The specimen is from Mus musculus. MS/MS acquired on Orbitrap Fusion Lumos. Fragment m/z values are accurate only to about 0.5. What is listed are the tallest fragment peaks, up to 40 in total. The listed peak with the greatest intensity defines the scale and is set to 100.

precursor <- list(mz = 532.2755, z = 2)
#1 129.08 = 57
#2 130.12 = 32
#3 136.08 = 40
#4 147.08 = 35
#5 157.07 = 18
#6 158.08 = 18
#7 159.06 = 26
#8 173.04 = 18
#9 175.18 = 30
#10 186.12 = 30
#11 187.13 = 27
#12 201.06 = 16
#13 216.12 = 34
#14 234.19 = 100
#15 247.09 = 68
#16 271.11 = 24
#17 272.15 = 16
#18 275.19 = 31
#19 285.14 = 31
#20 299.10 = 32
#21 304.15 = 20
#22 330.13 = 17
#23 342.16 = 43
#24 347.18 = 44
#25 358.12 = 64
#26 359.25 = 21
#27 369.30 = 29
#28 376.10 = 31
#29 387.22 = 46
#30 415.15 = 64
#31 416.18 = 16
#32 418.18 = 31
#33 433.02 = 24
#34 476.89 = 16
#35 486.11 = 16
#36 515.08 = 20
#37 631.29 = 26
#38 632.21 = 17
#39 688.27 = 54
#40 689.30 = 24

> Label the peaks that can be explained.
129.08 y1-H2O, 136.08 imm. Y, 147.08 y1, 234.19 y2, 247.09 a2, 275.19 b2, 330.13 y3-NH3, 347.18 y3, 358.12 b3-H2O, 359.25 b3-H2O iso1, 376.10 b3, 415.15 b4-H2O, 418.18 y4, 433.02 b4, 476.89 y9++, 515.08 b5-NH3, 631.29 y6, 688.27 y7, 689.30 y7 iso1

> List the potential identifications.
1) (-nh3)-QYTGVNAISK [99%]

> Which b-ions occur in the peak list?
b2, b3 and b4.

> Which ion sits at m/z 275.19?
The signal at m/z 275.19 corresponds to b2, namely the first 2 residues (QY), charge 1+.

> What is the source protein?
Actin-related protein 3 (Actr3, Q99JY9), residues 255 to 264.

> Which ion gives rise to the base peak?
m/z: 234.19 | Ion: y2 | Description: the last 2 residues (SK), charge 1+